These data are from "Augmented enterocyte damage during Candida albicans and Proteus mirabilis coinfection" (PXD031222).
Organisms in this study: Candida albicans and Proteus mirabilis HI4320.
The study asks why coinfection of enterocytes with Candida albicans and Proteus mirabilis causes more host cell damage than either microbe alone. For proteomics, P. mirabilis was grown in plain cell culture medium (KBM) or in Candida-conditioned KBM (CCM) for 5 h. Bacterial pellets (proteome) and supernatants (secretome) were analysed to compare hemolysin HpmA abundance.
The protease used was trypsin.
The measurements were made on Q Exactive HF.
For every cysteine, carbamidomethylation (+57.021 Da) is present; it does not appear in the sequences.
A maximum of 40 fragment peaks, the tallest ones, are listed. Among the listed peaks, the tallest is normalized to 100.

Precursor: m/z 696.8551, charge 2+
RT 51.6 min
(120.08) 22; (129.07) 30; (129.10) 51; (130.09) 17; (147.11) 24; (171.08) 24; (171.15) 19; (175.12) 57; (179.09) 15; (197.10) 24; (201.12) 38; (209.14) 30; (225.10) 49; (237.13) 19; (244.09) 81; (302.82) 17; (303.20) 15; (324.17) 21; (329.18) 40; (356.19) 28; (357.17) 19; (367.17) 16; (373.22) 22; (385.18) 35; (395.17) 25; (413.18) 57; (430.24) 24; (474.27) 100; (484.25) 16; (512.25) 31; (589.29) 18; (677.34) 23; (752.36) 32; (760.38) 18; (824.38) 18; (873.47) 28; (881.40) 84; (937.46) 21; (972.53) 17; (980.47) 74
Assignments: y1 (147.11), y3 (303.20), y7 (677.34), y8 (824.38), y9 (937.46), b2 (129.07), b3 (244.09), b4 (357.17), y1-18 (129.10), y1-17 (130.09), y8-64 (760.38), y9-64 (873.47), y10-64 (972.53), a4 (329.18)
Sequence: GADIVLM[+15.9949]GTSEGVK (firm, 99%)
Molecular formula: C58H101N15O22S
Monoisotopic mass: 1391.6966 Da
Matched intensity: 31%
Backbone bonds with an ion: 8 of 13
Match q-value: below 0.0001
Protein: Ribose-5-phosphate isomerase A (rpiA, B4F0Q0)
Measured neutral mass: 1391.696 Da
Residues whose order the peaks leave open: G1-A2, G8-E11, G12-V13